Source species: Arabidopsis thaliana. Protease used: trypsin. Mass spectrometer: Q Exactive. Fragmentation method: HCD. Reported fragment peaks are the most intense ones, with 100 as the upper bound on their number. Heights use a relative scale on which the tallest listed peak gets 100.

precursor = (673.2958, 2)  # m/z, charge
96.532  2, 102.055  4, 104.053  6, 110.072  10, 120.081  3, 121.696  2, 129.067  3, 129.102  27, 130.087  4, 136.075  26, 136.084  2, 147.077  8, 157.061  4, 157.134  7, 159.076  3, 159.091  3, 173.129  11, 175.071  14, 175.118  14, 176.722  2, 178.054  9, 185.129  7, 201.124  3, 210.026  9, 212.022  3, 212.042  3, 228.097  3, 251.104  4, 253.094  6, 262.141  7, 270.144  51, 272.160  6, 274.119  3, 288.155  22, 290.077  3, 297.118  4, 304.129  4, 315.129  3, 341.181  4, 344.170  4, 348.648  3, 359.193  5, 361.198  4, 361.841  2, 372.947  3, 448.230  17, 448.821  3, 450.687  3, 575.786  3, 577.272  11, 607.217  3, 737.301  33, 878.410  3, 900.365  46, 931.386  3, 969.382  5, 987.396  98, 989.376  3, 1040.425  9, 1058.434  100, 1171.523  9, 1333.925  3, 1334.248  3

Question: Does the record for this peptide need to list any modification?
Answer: Yes (carbamidomethylation on C7).

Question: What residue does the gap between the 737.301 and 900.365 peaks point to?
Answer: Here the gap is 163.064, a match for tyrosine (Y) with its residue mass of 163.063.

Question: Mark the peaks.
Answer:
175.118,y1 +R
361.198,y2 +W
448.230,y3 +S
577.272,y4 +E
737.301,y5 +C[Carbamidomethyl]
900.365,y6 +Y
450.687,y6²⁺
987.396,y7 +S
1058.434,y8 +A
1171.523,y9 +I
175.071,b2 +SS
288.155,b3 +I
359.193,b4 +A
344.170,y2-NH3
969.382,y7-H2O
1040.425,y8-H2O
157.061,b2-H2O
270.144,b3-H2O
341.181,b4-H2O
147.077,a2
157.134,int(IA-CO)
159.076,int(AS)
173.129,int(SI-CO)
185.129,int(IA)
201.124,int(SI)
251.104,int(SY)
272.160,int(SIA)
274.119,int(SW)
102.055,imm. E
136.075,imm. Y
159.091,imm. W

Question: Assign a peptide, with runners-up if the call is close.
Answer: SSIASYC[Carbamidomethyl]ESWR
Estimated probability: 0.99

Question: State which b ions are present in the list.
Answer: b2, b3 and b4.

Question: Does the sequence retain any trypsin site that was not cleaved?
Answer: It has none.

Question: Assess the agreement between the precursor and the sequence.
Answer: Computed m/z 673.2957, giving +0.1 ppm error.